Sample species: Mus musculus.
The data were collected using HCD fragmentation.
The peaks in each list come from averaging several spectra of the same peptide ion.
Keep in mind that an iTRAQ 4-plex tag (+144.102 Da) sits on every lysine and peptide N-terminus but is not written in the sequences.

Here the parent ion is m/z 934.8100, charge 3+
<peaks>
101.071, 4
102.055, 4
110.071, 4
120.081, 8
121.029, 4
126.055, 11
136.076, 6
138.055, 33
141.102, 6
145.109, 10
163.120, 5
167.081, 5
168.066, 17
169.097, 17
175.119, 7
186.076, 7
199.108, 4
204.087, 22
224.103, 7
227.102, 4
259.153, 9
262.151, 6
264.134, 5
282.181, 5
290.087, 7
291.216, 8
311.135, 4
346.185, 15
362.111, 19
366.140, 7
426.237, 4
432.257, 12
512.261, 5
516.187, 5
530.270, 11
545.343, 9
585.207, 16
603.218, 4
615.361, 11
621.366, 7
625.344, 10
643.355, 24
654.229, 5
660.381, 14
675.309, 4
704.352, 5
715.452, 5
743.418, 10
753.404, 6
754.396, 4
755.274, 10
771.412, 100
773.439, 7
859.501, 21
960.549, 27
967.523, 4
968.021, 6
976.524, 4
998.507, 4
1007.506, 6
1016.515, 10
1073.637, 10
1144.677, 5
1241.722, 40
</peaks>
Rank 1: NSPSLQPPS(+79.97)PGSSTPALTSGGILGLSR (prob. 40%) / NSPSLQPPSPGSST(+79.97)PALTSGGILGLSR (prob. 25%) / NSPSLQPPSPGS(+79.97)STPALTSGGILGLSR (prob. 15%) / NSPSLQPPSPGSS(+79.97)TPALTSGGILGLSR (prob. 15%)
The peaks do not settle the modification site.
Protein match: Rho guanine nucleotide exchange factor 40 (Arhgef40, Q3UPH7)
Marked peaks for the first candidate: 771.412 is b6 | 1241.722 is y13 | 960.549 is y10 | 643.355 is b5 | 859.501 is y9 | 362.111 is int. PPS(+79.97) | 169.097 is int. PA | 346.185 is b2 | 432.257 is y4 | 530.270 is b4 | 615.361 is a5 | 145.109 is cleaved tag | 1016.515 is y21^2 | 625.344 is b5-H2O | 743.418 is a6 | 1073.637 is y11 | 259.153 is b1 | 545.343 is y5 | 175.119 is y1 | 621.366 is y13^2 | 141.102 is int. PA-CO | 968.021 is y21-H3PO4^2 isotope | 1007.506 is y21-H2O^2 | 753.404 is b6-H2O | 262.151 is y2 | 1144.677 is y12 | 516.187 is int. PPS(+79.97)PG | 512.261 is b4-H2O | 715.452 is y7 | 282.181 is int. PAL | 754.396 is b6-H2O isotope | 101.071 is Q immonium | 603.218 is int. PPS(+79.97)PGS | 199.108 is int. TP | 426.237 is int. PSLQ | 967.523 is y21-H3PO4^2